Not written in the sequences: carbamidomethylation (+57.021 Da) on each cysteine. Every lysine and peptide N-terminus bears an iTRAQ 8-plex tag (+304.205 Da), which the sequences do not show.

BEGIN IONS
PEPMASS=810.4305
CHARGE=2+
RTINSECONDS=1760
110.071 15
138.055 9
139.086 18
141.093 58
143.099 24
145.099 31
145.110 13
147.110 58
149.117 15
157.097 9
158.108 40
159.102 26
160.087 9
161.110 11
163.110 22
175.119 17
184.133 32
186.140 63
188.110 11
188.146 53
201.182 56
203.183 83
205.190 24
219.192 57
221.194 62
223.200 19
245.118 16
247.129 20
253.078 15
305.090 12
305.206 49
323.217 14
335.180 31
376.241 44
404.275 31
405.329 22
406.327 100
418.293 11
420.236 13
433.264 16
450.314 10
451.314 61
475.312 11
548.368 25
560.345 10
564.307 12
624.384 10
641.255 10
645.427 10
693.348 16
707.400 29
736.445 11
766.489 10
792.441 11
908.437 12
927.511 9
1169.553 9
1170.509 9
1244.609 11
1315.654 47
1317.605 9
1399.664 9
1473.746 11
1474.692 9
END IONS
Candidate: AGMESQFNK
ID confidence: 0.80
Precursor neutral mass: 1618.846 Da
Annotated peaks:
y1: 451.314
y5: 927.511
y8: 1244.609
b2: 433.264
b3: 564.307
b4: 693.348
b6: 908.437
b8: 1169.553

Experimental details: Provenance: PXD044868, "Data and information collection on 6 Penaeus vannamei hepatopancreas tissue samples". Sample source (organism): Penaeus vannamei. Cleavage enzyme: trypsin. Instrument = Q Exactive HF.